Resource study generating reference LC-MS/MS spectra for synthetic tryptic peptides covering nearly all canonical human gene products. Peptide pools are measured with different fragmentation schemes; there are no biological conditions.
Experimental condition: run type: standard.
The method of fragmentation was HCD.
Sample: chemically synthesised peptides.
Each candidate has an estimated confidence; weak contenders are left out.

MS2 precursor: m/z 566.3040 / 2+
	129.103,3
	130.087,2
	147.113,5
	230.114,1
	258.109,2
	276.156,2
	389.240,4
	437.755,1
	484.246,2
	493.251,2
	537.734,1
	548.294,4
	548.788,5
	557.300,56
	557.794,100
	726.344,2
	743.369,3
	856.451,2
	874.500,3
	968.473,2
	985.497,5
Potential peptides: {"QETLRDLEK": "98%"}
Calculated monoisotopic mass: 1130.5932 Da
Bond coverage: 4 of 8
Neutral mass: 1130.593 Da
Identified fragments:
129.10	y1-H2O
130.09	y1-NH3
147.11	y1
230.11	a2
258.11	b2
276.16	y2
389.24	y3
437.76	y7^2
484.25	b8-H2O^2
493.25	b8^2
557.30	precursor-H2O^2
557.79	precursor-NH3^2
726.34	b6-NH3
743.37	b6
856.45	b7
874.50	y7
968.47	b8-NH3
985.50	b8